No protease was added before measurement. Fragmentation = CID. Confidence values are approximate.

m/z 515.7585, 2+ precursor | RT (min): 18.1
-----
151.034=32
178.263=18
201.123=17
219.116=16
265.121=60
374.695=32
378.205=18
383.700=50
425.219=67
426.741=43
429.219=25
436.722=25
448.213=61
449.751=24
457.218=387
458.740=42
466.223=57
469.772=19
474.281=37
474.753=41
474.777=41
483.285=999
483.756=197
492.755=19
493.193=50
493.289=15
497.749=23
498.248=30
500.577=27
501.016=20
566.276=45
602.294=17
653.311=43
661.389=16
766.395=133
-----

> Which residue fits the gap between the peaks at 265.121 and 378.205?
They sit 113.084 apart, and that matches leucine or isoleucine (L/I) (residue mass 113.084).

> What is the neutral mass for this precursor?
That works out to 1029.502 Da: (m/z − 1.00728) × 2.

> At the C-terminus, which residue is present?
That is valine (V).

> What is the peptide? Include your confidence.
SANRHSLM[Oxidation]V
How sure: very strong, 99%

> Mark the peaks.
457.218 b8++, 483.756 parent-CH4SO++, 766.395 b7, 448.213 b8-H2O++, 265.121 y2, 383.700 b7++, 566.276 b5, 653.311 b6, 374.695 b7-H2O++, 429.219 b4, 436.722 y7++, 378.205 y3, 602.294 y5, 201.123 y2-CH4SO